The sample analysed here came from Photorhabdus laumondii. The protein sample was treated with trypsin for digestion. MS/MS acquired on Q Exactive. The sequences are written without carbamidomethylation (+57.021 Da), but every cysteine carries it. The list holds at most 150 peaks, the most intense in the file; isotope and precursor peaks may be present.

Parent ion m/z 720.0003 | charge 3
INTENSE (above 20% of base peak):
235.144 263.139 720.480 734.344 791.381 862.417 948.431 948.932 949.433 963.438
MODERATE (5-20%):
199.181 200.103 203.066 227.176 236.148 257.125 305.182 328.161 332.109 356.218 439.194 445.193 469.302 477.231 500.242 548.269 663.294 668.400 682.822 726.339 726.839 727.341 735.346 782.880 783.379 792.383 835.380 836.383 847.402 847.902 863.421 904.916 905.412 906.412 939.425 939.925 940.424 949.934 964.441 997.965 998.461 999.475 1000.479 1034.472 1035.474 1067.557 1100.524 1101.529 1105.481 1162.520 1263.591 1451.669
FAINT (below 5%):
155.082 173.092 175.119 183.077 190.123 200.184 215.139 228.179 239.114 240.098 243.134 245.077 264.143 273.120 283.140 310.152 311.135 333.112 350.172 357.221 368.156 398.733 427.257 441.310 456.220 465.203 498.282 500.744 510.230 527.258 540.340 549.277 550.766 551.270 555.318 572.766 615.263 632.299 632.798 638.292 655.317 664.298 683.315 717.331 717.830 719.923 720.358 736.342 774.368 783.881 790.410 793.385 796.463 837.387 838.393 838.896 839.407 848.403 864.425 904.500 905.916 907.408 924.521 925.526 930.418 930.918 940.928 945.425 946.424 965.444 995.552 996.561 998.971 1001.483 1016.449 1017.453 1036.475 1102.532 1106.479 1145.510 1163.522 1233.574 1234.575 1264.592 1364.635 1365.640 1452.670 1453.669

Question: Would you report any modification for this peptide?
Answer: None to report.

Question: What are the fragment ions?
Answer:
* 155.082 = GP internal
* 175.119 = y1
* 203.066 = SD internal
* 215.139 = EL-CO internal
* 235.144 = a2
* 236.148 = a2 isotope
* 239.114 = TH internal
* 243.134 = EL internal
* 245.077 = DE internal
* 263.139 = b2
* 264.143 = b2 isotope
* 283.140 = AGPG internal
* 310.152 = THA internal
* 332.109 = SDE internal
* 333.112 = SDE internal isotope
* 350.172 = b3
* 445.193 = SDEL internal
* 465.203 = b4
* 500.242 = y9++
* 500.744 = y9++ isotope
* 550.766 = y10++
* 551.270 = y10++ isotope
* 632.299 = y11++
* 632.798 = y11++ isotope
* 682.822 = y12++
* 683.315 = y12++ isotope
* 717.331 = y6-NH3
* 726.339 = y13++
* 726.839 = y13++ isotope
* 727.341 = y13++ 2nd isotope
* 782.880 = y14++
* 783.379 = y14++ isotope
* 783.881 = y14++ 2nd isotope
* 791.381 = y7
* 792.383 = y7 isotope
* 793.385 = y7 2nd isotope
* 847.402 = y15++
* 847.902 = y15++ isotope
* 848.403 = y15++ 2nd isotope
* 862.417 = y8
* 863.421 = y8 isotope
* 864.425 = y8 2nd isotope
* 904.916 = y16++
* 905.412 = y16++ isotope
* 905.916 = y16++ 2nd isotope
* 939.425 = y17-H2O++
* 939.925 = y17-NH3++
* 940.424 = y17-NH3++ isotope
* 940.928 = y17-NH3++ 2nd isotope
* 948.431 = y17++
* 948.932 = y17++ isotope
* 949.433 = y17++ 2nd isotope
* 949.934 = y17++ 3rd isotope
* 997.965 = y18++
* 998.461 = y18++ isotope
* 998.971 = y18++ 2nd isotope
* 999.475 = y9
* 1000.479 = y9 isotope
* 1001.483 = y9 2nd isotope
* 1100.524 = y10
* 1101.529 = y10 isotope
* 1102.532 = y10 2nd isotope
* 1263.591 = y11
* 1264.592 = y11 isotope
* 1364.635 = y12
* 1365.640 = y12 isotope
* 1451.669 = y13
* 1452.670 = y13 isotope
* 1453.669 = y13 2nd isotope

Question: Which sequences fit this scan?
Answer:
1. YVSDELSTYTHAGPGNQYR (high, 99%)
Likely also present: LLEIAQQQAQAGATADAGDSAK, 3+, precursor 719.70. Ions: b2 227.176, y3 305.182, b3 356.218, b4 469.302, y5 477.231, b5 540.340, y6 548.269, y7 663.294, b6 668.400, b7 796.463, y9 835.380, y10 906.412, b8 924.521, y11 963.438, b9 995.552, y12 1034.472, y13 1162.520, y14 1233.574